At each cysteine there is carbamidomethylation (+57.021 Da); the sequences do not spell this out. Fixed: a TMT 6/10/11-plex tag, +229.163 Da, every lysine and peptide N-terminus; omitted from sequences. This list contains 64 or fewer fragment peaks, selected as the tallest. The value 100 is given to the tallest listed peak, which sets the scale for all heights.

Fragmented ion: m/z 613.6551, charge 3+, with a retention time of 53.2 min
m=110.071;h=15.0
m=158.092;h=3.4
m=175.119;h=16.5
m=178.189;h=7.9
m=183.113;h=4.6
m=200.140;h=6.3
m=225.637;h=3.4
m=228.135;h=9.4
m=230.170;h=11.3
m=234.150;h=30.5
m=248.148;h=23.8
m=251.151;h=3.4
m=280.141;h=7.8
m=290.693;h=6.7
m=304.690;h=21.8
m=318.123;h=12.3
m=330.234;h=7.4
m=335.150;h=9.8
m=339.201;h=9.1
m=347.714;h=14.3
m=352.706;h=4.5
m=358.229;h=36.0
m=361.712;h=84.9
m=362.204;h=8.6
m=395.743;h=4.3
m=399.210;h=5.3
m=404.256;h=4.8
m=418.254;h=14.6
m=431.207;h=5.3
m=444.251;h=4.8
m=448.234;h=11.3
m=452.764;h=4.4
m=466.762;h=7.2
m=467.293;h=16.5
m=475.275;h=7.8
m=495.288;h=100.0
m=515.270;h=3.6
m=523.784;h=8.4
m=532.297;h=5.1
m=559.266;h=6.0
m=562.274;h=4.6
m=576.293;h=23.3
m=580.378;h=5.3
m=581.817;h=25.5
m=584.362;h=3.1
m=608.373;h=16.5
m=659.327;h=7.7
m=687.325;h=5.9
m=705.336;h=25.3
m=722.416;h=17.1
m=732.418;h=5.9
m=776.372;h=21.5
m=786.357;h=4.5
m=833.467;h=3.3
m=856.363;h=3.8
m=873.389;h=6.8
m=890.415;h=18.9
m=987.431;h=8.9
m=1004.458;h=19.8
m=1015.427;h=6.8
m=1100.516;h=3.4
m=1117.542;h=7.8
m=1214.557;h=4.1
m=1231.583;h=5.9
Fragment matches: [(495.29, "b2"), (361.71, "b4(2+)"), (358.23, "b1"), (705.34, "y5"), (248.15, "b2(2+)"), (576.29, "y4"), (304.69, "b3(2+)"), (776.37, "y6"), (1004.46, "y8"), (890.42, "y7"), (722.42, "b4"), (467.29, "a2"), (608.37, "b3"), (175.12, "y1"), (110.07, "imm H"), (418.25, "b5(2+)"), (318.12, "y2-NH3"), (448.23, "y3"), (230.17, "intact tag"), (335.15, "y2"), (228.14, "LN internal"), (987.43, "y8-NH3"), (523.78, "b7-NH3(2+)"), (475.28, "b6(2+)"), (1117.54, "y9"), (330.23, "a1"), (466.76, "b6-NH3(2+)"), (873.39, "y7-NH3"), (200.14, "LN-CO internal"), (1231.58, "y10"), (687.33, "y5-H2O"), (580.38, "a3"), (431.21, "y3-NH3"), (532.30, "b7(2+)"), (352.71, "b4-H2O(2+)"), (1214.56, "y10-NH3"), (1100.52, "y9-NH3"), (251.15, "HL internal"), (158.09, "y1-NH3")]
Candidate sequences:
  QHLNLNNAEQLCR	firm, 99%
Mods: only the fixed ones; Mass error: +0.8 ppm; Explained intensity: 77%; Bonds covered: 12 of 12; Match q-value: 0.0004; Residues the ladder does not order: none

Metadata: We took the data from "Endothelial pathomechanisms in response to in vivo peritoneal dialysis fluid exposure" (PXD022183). The sample under study is from Homo sapiens. Proteins were proteolysed with trypsin. MS2 spectra: HCD, acquired on Q Exactive.